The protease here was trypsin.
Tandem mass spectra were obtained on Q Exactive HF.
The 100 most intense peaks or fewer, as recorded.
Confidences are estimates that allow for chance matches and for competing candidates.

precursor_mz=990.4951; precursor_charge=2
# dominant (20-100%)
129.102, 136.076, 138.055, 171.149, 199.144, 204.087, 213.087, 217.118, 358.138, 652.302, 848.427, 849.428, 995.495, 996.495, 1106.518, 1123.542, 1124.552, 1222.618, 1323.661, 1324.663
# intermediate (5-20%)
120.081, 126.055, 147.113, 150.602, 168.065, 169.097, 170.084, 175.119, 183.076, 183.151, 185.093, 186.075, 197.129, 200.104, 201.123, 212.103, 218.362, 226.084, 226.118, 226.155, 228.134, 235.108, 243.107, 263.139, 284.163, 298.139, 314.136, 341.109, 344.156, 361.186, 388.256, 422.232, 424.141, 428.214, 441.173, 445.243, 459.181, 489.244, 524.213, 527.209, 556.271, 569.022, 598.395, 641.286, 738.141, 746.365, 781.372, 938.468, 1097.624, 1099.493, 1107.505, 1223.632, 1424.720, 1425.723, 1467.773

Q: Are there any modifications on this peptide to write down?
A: No modification to report.

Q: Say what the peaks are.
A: 848.427: y7; 995.495: y8; 1123.542: y9; 1323.661: y11; 1124.552: y9 13C; 849.428: y7 13C; 1222.618: y10; 996.495: y8 13C; 652.302: y5; 136.076: imm Y; 1324.663: y11 13C; 171.149: a2; 199.144: b2; 1106.518: y9-NH3; 358.138: int. DNQ; 361.186: y3; 489.244: y4; 1424.720: y12; 175.119: y1; 1425.723: y12 13C; 201.123: int. TV; 120.081: imm F; 428.214: b4; 556.271: b5; 263.139: int. VY; 243.107: int. NQ; 197.129: int. PV; 459.181: int. DNQT; 344.156: y3-NH3; 228.134: int. VQ

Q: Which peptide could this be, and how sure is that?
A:
1. VVDNQTTVQFPVYQGER, probability 0.99

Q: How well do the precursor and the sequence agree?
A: We calculate m/z 990.4947, so the error is +0.4 ppm.

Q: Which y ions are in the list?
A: y1, y3, y4, y5, y7, y8, y9, y10, y11 and y12.

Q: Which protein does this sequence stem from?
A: Endoplasmic reticulum chaperone BIP (ABL_06241, A0A117E173, Aspergillus niger), residues 436 to 452; the same sequence is also encoded elsewhere (other genes: 6).

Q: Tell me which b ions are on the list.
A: b2, b4 and b5.